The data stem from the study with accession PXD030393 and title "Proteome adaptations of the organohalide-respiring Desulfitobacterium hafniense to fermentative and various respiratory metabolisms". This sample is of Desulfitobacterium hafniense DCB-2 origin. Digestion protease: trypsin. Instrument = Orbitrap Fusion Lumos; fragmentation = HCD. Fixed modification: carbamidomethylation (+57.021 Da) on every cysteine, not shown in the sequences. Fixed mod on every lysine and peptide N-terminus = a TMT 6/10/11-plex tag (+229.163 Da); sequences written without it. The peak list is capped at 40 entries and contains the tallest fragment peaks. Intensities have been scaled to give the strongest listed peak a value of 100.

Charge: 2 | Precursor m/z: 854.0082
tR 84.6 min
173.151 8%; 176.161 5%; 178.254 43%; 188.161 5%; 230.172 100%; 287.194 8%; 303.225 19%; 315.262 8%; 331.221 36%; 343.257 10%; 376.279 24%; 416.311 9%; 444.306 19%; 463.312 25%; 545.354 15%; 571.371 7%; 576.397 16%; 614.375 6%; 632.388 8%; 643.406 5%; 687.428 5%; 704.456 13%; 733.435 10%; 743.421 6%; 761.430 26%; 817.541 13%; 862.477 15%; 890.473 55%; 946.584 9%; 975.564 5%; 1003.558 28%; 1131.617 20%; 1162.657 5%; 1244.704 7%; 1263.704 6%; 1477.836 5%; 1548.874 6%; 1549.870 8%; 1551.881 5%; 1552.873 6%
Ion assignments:
y1 +K	376.279
y2 +S	463.312
y3 +L	576.397
y4 +Q	704.456
y5 +I	817.541
y6 +E	946.584
y8 +SE	1162.657
y9 +T	1263.704
b1 +T	331.221
b2 +I	444.306
b3 +T	545.354
b4 +S	632.388
b5 +E	761.430
b6 +E	890.473
b7 +I	1003.558
b8 +Q	1131.617
b9 +L	1244.704
y4-NH3	687.428
b4-H2O	614.375
b5-H2O	743.421
a1	303.225
a2	416.311
a5	733.435
a6	862.477
a7	975.564
whole tag	230.172
Leading candidate: TITSEEIQLSK [very strong]
Mods: only the fixed ones
Molecular formula: C69[13C]8H133N15[15N]2O25
Theoretical neutral mass: 1705.9868 Da
Bond coverage: 10 of 10
From protein: Sigma54 specific transcriptional regulator, Fis family (Dhaf_0306, B8G0V4)
Organism: Desulfitobacterium hafniense
Measured neutral mass: 1706.002 Da
Order not shown by the fragments: none